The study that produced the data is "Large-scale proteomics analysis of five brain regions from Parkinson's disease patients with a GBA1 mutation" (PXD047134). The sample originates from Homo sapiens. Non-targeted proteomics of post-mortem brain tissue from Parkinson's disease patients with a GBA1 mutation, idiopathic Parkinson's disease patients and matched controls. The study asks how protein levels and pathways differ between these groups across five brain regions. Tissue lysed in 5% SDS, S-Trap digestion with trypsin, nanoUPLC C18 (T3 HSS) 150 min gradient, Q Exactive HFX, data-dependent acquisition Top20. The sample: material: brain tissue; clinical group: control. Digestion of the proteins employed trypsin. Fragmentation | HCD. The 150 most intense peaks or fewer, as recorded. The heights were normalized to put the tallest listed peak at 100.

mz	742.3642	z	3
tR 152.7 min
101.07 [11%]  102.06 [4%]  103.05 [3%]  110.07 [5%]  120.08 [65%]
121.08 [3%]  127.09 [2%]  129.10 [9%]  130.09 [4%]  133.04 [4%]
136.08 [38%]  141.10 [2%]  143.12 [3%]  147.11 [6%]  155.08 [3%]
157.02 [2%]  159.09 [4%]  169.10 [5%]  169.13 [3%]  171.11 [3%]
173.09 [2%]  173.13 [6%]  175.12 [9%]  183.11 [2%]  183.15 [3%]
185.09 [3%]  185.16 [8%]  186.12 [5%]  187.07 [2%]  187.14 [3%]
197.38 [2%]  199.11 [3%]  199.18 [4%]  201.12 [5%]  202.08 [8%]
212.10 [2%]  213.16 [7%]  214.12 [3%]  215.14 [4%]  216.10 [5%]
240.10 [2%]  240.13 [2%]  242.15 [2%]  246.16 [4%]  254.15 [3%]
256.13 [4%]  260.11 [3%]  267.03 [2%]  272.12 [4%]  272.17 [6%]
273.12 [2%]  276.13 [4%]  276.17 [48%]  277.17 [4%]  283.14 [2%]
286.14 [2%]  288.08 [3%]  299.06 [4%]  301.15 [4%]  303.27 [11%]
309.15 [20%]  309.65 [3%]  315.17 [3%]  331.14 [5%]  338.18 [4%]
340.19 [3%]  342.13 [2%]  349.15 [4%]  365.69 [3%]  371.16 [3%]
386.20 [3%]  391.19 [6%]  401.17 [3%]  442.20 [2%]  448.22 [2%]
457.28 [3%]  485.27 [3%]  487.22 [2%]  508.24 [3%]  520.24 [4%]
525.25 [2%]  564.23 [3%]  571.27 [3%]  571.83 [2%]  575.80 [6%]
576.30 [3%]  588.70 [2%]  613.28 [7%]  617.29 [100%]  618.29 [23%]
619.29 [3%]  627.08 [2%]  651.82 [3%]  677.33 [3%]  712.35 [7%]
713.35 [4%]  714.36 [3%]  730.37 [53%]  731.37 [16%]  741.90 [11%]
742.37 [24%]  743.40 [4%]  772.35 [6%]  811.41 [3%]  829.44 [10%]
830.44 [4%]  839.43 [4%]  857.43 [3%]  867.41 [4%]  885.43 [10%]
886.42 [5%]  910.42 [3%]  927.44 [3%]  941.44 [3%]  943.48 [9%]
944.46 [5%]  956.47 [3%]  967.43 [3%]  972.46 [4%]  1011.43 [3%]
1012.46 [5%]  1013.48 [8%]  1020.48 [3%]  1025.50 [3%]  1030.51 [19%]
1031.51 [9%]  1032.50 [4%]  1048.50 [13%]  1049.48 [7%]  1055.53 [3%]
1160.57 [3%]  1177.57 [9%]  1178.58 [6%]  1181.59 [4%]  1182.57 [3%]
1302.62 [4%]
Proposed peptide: VSQGLN(+0.98)GDLYFSNVLPEDTR
Chance of being right: 95%
Lower-ranked matches: none in contention
Modifications: deamidation on N6
Chemical formula: C97H149N25O35
Precursor error: +2.7 ppm
Precursor neutral mass: 2224.071 Da
Peak annotations: 175.12 [y1+], 276.17 [y2+], 391.19 [y3+], 520.24 [y4+], 617.29 [y5+], 309.15 [y5++], 730.37 [y6+], 365.69 [y6++], 829.44 [y7+], 943.48 [y8+], 1030.51 [y9+], 1177.57 [y10+], 927.44 [y16++], 315.17 [b3+], 485.27 [b5+], 772.35 [b8+], 885.43 [b9+], 1048.50 [b10+], 712.35 [y6-H2O+], 1013.48 [y9-NH3+], 1160.57 [y10-NH3+], 169.10 [b2-H2O+], 867.41 [b9-H2O+], 457.28 [a5+], 857.43 [a9+], 742.37 [precursor+++], 143.12 [GL-CO internal], 171.11 [GL internal], 185.16 [VL-CO internal], 186.12 [NV-CO internal], 202.08 [SN internal], 213.16 [VL internal], 214.12 [NV internal], 216.10 [SQ internal], 273.12 [SQG internal], 283.14 [SNV-H2O internal], 286.14 [GLN(+0.98) internal], 288.08 [N(+0.98)GD internal], 301.15 [SNV internal], 331.14 [FSN-H2O internal], 340.19 [LPE internal], 342.13 [PED internal], 349.15 [FSN internal], 386.20 [SQGL internal], 401.17 [LN(+0.98)GD internal], 448.22 [FSNV internal], 101.07 [imm Q], 102.06 [imm E], 120.08 [imm F], 136.08 [imm Y], 121.08 [imm F isotope], 277.17 [y2+ isotope], 309.65 [y5++ isotope], 618.29 [y5+ isotope], 713.35 [y6-H2O+ isotope], 714.36 [y6-H2O+ 2nd isotope], 731.37 [y6+ isotope], 830.44 [y7+ isotope], 886.42 [b9+ isotope], 1031.51 [y9+ isotope], 1032.50 [y9+ 2nd isotope], 1178.58 [y10+ isotope]